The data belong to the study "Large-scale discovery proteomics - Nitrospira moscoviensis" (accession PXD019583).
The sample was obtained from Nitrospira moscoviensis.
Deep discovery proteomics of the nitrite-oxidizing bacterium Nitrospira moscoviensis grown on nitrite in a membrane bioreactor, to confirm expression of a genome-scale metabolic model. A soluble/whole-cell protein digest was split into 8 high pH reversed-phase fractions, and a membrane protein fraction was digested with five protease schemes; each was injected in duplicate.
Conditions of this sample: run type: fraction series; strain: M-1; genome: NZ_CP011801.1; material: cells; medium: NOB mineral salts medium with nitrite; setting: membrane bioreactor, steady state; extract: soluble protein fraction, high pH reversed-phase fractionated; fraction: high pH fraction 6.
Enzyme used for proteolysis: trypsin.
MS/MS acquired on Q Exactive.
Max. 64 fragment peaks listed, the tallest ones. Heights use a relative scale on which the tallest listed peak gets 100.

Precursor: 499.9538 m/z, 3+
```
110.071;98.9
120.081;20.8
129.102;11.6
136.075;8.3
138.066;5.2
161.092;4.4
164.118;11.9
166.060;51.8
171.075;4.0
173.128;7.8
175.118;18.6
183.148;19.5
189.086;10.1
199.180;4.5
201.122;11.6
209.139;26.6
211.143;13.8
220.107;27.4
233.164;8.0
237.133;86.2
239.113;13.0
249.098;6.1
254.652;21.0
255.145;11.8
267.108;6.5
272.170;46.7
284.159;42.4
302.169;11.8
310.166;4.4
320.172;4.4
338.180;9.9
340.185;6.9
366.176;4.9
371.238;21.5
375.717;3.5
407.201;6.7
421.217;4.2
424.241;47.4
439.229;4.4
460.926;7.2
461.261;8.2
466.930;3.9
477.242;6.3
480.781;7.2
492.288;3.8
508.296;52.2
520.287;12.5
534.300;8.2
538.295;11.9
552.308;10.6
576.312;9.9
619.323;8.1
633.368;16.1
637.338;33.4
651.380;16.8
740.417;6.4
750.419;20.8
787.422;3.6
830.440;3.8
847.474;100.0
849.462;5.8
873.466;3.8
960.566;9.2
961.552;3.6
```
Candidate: VHTSLLPLEHVPR
Probability correct: 99%
Modifications: none
Formula: C68H112N20O18
Calculated mass: 1496.8463 Da
Precursor error: -4.5 ppm
Share of listed intensity explained: 80%
Stretches of unproven order: S4-L5
What each peak is:
```
110.071;98.9 "immonium H"
120.081;20.8 "unassigned"
129.102;11.6 "unassigned"
136.075;8.3 "unassigned"
138.066;5.2 "unassigned"
161.092;4.4 "internal-TS-CO"
164.118;11.9 "unassigned"
166.060;51.8 "unassigned"
171.075;4.0 "internal-TS-H2O"
173.128;7.8 "internal-SL-CO"
175.118;18.6 "y1"
183.148;19.5 "internal-LP-CO"
189.086;10.1 "internal-TS"
199.180;4.5 "unassigned"
201.122;11.6 "internal-SL"
209.139;26.6 "a2"
211.143;13.8 "internal-LP"
220.107;27.4 "unassigned"
233.164;8.0 "unassigned"
237.133;86.2 "b2"
239.113;13.0 "internal-HT"
249.098;6.1 "internal-EH-H2O"
254.652;21.0 "y4++"
255.145;11.8 "y2-NH3"
267.108;6.5 "internal-EH"
272.170;46.7 "y2"
284.159;42.4 "internal-TSL-H2O"
302.169;11.8 "internal-TSL"
310.166;4.4 "y5-H2O++"
320.172;4.4 "b3-H2O"
338.180;9.9 "b3"
340.185;6.9 "internal-PLE"
366.176;4.9 "internal-EHV"
371.238;21.5 "y3"
375.717;3.5 "y6++"
407.201;6.7 "b4-H2O"
421.217;4.2 "unassigned"
424.241;47.4 "y7++"
439.229;4.4 "internal-HTSL"
460.926;7.2 "unassigned"
461.261;8.2 "unassigned"
466.930;3.9 "y12+++"
477.242;6.3 "internal-PLEH"
480.781;7.2 "y8++"
492.288;3.8 "unassigned"
508.296;52.2 "y4"
520.287;12.5 "b5-H2O"
534.300;8.2 "unassigned"
538.295;11.9 "b5"
552.308;10.6 "unassigned"
576.312;9.9 "internal-PLEHV"
619.323;8.1 "y5-H2O"
633.368;16.1 "b6-H2O"
637.338;33.4 "y5"
651.380;16.8 "b6"
740.417;6.4 "unassigned"
750.419;20.8 "y6"
787.422;3.6 "unassigned"
830.440;3.8 "y7-NH3"
847.474;100.0 "y7"
849.462;5.8 "unassigned"
873.466;3.8 "unassigned"
960.566;9.2 "y8"
961.552;3.6 "unassigned"
```